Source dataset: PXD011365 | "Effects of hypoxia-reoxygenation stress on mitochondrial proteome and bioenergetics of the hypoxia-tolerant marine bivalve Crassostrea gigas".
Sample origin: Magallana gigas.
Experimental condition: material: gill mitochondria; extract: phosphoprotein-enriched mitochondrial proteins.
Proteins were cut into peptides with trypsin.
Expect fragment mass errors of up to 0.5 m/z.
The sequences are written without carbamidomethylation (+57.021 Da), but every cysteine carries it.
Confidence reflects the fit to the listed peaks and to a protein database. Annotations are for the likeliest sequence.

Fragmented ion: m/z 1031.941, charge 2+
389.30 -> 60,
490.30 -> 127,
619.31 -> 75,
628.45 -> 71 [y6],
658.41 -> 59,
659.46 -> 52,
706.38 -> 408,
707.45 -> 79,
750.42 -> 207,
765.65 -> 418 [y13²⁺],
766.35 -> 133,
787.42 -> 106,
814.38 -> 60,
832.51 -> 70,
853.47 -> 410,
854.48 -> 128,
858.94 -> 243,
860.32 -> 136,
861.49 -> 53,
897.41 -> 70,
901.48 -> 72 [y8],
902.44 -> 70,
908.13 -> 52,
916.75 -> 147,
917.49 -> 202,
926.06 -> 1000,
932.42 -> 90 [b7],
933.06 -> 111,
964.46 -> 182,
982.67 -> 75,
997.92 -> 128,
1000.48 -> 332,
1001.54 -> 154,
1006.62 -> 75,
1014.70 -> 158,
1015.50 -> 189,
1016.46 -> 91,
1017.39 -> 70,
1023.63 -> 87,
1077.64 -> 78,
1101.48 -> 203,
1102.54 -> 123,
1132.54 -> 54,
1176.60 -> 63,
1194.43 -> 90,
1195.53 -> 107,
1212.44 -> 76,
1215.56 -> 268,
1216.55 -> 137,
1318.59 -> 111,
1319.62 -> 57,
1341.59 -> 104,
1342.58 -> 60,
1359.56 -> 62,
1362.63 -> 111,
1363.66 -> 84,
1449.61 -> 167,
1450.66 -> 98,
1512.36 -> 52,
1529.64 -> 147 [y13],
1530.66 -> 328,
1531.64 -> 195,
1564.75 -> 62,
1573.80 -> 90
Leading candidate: AEFWPDWDDCITHGGTR
Confidence: very likely, 90%
Modified residues: only the fixed ones
Explained intensity: 9%
Cleavages seen: 4 of 16
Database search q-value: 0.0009